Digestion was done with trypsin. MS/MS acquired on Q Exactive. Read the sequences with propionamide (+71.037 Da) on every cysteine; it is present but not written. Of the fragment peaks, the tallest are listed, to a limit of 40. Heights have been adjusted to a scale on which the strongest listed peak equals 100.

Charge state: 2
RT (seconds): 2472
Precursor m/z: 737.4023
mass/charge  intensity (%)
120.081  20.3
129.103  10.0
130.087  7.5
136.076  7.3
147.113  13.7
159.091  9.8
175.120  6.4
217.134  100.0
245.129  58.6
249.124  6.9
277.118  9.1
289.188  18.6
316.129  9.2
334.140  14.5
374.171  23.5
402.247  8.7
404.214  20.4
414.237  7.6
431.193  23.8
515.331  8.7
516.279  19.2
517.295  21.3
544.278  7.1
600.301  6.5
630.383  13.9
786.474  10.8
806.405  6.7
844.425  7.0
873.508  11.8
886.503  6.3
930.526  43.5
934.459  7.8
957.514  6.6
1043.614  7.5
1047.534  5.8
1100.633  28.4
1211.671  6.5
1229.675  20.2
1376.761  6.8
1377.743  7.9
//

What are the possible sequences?
PFEGLGSGVIIDAAK
Assignment confidence: very high
Alternatives: none

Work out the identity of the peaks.
217.13 -> a2+, 245.13 -> b2+, 930.53 -> y10+, 1100.63 -> y12+, 431.19 -> b4+, 374.17 -> b3+, 517.30 -> y5+, 404.21 -> y4+, 120.08 -> imm(F), 1229.68 -> y13+, 516.28 -> a5+, 289.19 -> y3+, 334.14 -> internal FEG, 630.38 -> y6+, 147.11 -> y1+, 873.51 -> y9+, 786.47 -> y8+, 129.10 -> y1-H2O+, 316.13 -> internal FEG-H2O, 277.12 -> internal FE, 1043.61 -> y11+, 130.09 -> y1-NH3+, 544.28 -> b5+, 844.43 -> b9+, 249.12 -> internal FE-CO, 957.51 -> b10+, 1211.67 -> y13-H2O+

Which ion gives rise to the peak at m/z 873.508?
The peak at m/z 873.508 is the ion y9+, which here means the last 9 residues (SGVIIDAAK), charge 1+.